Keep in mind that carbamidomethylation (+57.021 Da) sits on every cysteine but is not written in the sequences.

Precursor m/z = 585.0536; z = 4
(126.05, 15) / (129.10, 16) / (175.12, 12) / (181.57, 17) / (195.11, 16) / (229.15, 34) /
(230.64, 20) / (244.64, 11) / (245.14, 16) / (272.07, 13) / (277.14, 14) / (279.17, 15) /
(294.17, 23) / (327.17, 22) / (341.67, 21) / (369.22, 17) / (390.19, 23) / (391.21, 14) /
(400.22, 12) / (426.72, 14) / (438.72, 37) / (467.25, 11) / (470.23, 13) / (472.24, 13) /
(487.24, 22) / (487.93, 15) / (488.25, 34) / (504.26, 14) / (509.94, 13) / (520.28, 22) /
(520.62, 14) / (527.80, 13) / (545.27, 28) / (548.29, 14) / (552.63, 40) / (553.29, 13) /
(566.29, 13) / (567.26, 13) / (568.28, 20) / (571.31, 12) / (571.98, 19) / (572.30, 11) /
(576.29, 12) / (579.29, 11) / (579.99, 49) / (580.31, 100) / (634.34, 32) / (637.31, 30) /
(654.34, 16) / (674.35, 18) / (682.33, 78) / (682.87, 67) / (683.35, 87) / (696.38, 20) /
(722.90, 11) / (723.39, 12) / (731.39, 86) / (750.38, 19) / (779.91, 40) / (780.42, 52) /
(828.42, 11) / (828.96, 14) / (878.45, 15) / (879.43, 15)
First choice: GGHHRHPPPPPFQNQQRPPR (very likely)
Chemical formula: C103H153N39O25
Monoisotopic mass: 2336.1900 Da
Precursor mass error: -2.0 ppm
Bonds covered: 8 of 19
Protein match: Proline-rich protein 4 (PRR4, Q16378)
Protein positions: 77-96
Species: Homo sapiens
Assigned peaks:
175.12 → y1
341.67 → b6²⁺
369.22 → y3
390.19 → b7²⁺
438.72 → b8²⁺
487.24 → b9²⁺
487.93 → y12³⁺
488.25 → internal-GHHR
520.28 → y13³⁺
545.27 → b5
552.63 → y14³⁺
634.34 → y10²⁺
674.35 → y11-NH3²⁺
682.33 → b6
682.87 → y11²⁺
731.39 → y12²⁺
779.91 → y13²⁺
780.42 → y13²⁺ iso1
878.45 → y7-NH3

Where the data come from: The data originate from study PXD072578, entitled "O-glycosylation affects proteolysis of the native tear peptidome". Source organism: Homo sapiens. Sample conditions: material: tear fluid; extract: endogenous peptides (10 kDa filtrate). The experiment did not involve protease digestion of the sample. Instrument = Orbitrap Eclipse; fragmentation = HCD.